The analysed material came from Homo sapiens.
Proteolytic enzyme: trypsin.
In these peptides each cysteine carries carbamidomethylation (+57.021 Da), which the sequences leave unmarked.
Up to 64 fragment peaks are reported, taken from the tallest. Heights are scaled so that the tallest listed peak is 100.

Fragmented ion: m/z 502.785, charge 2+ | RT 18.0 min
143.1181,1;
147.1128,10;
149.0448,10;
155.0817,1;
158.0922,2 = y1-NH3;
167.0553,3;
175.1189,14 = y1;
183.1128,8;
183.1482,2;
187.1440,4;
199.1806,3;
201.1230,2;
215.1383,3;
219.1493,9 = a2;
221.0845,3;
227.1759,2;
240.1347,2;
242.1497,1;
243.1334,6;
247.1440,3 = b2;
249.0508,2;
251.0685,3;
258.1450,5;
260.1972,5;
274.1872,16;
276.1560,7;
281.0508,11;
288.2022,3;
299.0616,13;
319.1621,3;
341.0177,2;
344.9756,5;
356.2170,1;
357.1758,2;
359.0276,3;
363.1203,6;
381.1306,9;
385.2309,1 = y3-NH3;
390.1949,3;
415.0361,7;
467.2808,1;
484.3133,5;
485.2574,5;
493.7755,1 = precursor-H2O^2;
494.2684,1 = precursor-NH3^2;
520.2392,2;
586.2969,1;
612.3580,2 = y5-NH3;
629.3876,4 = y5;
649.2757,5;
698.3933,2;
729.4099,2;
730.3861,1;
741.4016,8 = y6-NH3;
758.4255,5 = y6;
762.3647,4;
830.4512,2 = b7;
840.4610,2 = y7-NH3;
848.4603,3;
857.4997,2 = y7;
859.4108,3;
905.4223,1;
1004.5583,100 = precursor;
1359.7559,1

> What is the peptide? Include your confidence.
FVEQVARR
Match confidence: high, 95%

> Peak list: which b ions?
b2 and b7.